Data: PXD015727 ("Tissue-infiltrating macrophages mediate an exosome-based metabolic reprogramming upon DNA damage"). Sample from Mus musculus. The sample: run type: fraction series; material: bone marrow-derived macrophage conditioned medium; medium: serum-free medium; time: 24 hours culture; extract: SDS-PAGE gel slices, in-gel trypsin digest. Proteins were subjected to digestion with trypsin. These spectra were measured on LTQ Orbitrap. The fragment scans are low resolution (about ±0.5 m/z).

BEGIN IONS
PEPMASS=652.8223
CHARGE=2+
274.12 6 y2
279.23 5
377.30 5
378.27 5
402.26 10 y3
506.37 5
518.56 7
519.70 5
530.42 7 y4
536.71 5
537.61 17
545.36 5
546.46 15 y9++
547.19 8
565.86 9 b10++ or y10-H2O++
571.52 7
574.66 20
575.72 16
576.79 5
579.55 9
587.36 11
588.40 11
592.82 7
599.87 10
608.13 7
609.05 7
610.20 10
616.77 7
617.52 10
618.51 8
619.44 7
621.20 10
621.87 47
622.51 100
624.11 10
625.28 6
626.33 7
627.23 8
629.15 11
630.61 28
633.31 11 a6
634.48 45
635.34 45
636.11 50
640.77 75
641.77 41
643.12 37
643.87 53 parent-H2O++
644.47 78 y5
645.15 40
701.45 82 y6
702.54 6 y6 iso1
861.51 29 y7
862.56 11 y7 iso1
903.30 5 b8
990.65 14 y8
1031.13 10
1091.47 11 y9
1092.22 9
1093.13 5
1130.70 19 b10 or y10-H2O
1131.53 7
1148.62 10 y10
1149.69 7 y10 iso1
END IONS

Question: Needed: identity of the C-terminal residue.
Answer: Arginine, i.e. R.

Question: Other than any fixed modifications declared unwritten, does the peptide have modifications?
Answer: Yes, record carbamidomethylation on the N-terminus and carbamidomethylation on C5.

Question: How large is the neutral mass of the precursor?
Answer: Neutral mass = 2 × (m/z − 1.00728) = 1303.630 Da.

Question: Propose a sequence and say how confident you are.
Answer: [+57.0215]-VGTEC[+57.0215]GNQKVR (85%)

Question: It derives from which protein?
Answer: Filamin-A (Flna, Q8BTM8), residues 570 to 580.

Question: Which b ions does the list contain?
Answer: b8.

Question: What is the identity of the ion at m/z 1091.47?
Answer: The peak at m/z 1091.47 is y9: the last 9 residues (TECGNQKVR), charge 1+.

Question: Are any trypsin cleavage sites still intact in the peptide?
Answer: 1 (after K9).